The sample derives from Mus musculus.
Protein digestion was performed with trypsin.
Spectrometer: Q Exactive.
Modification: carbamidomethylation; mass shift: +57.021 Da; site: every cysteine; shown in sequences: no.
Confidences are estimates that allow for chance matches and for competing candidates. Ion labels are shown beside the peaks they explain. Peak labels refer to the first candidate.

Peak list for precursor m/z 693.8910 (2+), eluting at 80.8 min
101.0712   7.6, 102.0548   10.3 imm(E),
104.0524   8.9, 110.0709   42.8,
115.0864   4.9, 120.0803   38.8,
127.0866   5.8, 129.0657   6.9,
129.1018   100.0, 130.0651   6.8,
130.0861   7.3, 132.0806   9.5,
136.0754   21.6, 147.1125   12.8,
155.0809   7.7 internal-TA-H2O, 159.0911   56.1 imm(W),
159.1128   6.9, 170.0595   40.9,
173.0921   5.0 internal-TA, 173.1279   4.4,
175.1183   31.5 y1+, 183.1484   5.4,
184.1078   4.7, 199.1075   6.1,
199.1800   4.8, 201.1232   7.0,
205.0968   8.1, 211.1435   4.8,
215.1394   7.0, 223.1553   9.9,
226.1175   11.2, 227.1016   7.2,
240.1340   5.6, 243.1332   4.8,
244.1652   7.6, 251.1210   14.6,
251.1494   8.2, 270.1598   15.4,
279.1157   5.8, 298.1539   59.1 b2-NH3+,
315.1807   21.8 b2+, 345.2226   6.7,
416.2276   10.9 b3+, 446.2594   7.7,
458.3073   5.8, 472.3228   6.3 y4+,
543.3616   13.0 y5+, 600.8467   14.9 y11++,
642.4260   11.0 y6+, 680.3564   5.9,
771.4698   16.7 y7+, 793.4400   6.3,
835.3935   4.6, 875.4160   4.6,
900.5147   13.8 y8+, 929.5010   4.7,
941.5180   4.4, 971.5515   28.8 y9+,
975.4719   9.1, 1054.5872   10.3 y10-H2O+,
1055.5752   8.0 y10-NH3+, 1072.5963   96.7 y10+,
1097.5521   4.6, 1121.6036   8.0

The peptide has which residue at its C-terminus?
R (arginine).

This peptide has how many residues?
12 residues in total.

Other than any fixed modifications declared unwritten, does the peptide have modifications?
No, none to report.

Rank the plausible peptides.
WKTAEEVAALIR, 99%

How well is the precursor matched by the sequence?
The m/z calculates to 693.8906, so the error is +0.5 ppm.

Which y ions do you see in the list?
y1, y4, y5, y6, y7, y8, y9, y10 and y11.